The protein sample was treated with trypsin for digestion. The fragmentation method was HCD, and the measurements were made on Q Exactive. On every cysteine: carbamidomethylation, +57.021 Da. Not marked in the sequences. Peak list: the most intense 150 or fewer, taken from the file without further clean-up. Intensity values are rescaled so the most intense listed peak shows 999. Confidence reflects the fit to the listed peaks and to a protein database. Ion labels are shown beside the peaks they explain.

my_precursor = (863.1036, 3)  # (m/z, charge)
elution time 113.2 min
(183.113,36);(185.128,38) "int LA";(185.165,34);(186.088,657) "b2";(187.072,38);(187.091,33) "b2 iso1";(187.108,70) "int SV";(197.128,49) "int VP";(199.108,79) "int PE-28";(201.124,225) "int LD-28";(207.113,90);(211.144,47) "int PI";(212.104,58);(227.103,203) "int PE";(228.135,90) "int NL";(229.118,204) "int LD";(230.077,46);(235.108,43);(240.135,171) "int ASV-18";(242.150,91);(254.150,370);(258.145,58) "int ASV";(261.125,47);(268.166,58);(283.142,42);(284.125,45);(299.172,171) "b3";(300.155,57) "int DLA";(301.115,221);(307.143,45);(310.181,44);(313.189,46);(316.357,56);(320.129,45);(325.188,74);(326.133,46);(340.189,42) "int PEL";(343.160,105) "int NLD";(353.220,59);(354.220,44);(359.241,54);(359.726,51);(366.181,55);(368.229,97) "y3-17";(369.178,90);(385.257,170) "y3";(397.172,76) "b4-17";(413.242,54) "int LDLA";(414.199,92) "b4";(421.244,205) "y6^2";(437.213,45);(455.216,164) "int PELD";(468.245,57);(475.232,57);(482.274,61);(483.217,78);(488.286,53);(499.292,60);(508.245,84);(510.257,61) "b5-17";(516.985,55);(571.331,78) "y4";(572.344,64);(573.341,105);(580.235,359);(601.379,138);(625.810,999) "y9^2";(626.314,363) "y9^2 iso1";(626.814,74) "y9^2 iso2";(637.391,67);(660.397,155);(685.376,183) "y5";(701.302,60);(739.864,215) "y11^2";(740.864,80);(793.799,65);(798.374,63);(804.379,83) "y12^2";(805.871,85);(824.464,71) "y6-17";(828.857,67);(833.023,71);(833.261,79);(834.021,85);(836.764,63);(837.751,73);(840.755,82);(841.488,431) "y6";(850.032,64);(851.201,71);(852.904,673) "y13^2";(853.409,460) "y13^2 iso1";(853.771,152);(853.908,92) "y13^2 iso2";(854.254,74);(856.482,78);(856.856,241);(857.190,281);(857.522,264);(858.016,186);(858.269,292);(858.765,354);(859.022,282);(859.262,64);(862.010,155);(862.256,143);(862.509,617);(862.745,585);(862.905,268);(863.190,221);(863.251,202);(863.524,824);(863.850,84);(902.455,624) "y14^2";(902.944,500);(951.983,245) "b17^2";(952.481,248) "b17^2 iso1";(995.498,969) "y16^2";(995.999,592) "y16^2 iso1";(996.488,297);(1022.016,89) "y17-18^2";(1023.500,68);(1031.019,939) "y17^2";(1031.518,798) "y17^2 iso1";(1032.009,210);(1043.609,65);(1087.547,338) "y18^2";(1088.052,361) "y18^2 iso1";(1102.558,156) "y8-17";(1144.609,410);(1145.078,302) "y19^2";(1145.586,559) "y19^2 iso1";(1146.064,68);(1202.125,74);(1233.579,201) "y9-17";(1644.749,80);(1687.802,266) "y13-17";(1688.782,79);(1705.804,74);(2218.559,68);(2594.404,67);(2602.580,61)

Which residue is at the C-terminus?
It is arginine (R).

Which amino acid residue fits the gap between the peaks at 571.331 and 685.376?
For a gap of 114.045, the match is asparagine (N), with residue mass 114.043.

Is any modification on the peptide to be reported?
No, nothing to report.

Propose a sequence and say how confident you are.
ANLDLASVVPELDMYDRNWPIR (0.99)

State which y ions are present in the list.
y3, y4, y5, y6, y9, y11, y12, y13, y14, y16, y17, y18 and y19.

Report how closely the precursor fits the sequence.
Compared with the calculated m/z (863.1040), the error amounts to -0.4 ppm.

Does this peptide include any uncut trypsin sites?
After R17; 1 in total.

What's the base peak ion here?
That's y9^2 at m/z 625.810, in other words the last 9 residues (MYDRNWPIR), charge 2+.